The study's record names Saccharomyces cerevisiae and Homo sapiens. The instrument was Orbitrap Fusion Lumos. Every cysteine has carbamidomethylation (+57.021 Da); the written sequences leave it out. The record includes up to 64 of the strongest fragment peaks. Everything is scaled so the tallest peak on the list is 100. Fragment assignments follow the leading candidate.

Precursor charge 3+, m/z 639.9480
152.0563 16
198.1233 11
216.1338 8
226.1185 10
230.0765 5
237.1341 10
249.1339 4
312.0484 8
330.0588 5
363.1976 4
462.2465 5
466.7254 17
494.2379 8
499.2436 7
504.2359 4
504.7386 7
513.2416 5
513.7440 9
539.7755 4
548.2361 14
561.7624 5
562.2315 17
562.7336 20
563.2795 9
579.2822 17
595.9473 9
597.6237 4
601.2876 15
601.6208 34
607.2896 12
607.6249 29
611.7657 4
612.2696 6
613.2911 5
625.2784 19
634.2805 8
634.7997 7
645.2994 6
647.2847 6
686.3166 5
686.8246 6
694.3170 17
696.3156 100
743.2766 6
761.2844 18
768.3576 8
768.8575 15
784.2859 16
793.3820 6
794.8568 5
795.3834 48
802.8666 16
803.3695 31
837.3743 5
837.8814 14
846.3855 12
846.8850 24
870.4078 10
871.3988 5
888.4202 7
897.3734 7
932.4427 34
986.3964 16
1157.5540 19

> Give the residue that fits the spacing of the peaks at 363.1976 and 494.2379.
The two peaks differ by 131.0403; this matches methionine (M), residue mass 131.0405.

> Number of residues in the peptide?
Peptide length = 16 residues.

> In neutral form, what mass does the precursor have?
It comes to 1916.822 Da, via (m/z − 1.00728) × 3.

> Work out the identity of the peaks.
y3 363.20, y4 494.24, y5 625.28, y6 696.32, y7 795.38, y8 932.44, y8²⁺ 466.73, y10 1157.55, y10²⁺ 579.28, y12²⁺ 686.82, y13²⁺ 768.36, b2 216.13, b6 761.28, b8 986.40, b9²⁺ 562.23, b10²⁺ 611.77, b11²⁺ 647.28, y11-NH3²⁺ 634.80, y14-H3PO4²⁺ 802.87, y15-H3PO4²⁺ 846.39, b2-H2O 198.12, b6-H2O 743.28, b8-H3PO4 888.42, b9-H3PO4²⁺ 513.24, parent-H3PO4³⁺ 607.29, int(QP) 226.12, int(HV) 237.13, int(PQHV) 462.25, b9²⁺ iso1 562.73, b10²⁺ iso1 612.27

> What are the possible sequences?
KSS[Phospho]YSQPQHVAMMTSR [0.90] or KS[Phospho]SYSQPQHVAMMTSR [0.10]

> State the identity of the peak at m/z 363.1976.
The ion y3 accounts for m/z 363.1976: the last 3 residues (TSR), charge 1+.

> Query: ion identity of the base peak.
m/z 696.3156 is y6: the last 6 residues (AMMTSR), charge 1+.